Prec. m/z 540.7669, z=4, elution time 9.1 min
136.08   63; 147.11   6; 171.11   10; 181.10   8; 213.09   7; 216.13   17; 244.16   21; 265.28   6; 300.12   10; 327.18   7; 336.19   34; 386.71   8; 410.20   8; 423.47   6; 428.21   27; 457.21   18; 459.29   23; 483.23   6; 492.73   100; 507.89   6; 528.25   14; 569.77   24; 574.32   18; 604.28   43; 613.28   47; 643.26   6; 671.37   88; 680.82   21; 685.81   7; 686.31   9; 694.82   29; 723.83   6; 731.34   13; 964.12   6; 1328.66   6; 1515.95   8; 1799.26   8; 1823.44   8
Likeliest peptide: GRQDAGRQDPGSYTPDSKPK
Certainty: 0.99
Modifications: none
Molecular formula: C89H142N30O33
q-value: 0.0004
Measured neutral mass: 2159.038 Da
Residues the ladder does not order: G1-D4, G6-D9, P10-G11, S17-K18
Assignments:
ion	m/z
imm. Y	136.08
y1	147.11
int DP	213.09
int SK	216.13
y2	244.16
int PDS	300.12
y6-H2O^2+	327.18
y6^2+	336.19
y7^2+	386.71
int PDSK	428.21
b4	457.21
y4	459.29
b9^2+	492.73
b5	528.25
b11^2+	569.77
y5	574.32
b12-H2O^2+	604.28
b12^2+	613.28
y6	671.37
b13-H2O^2+	685.81
b13-H2O^2+ M+1	686.31
b13^2+	694.82

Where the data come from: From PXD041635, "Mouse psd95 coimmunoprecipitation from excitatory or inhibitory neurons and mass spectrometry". Species sampled: Mus musculus. Sample details: genotype: PSD95-GFP knock-in, Cre in vGAT inhibitory neurons; neuron type: inhibitory; extract: GFP nanobody pull-down of PSD95 complexes. Digestion enzyme: trypsin. Spectra were recorded on LTQ using HCD fragmentation.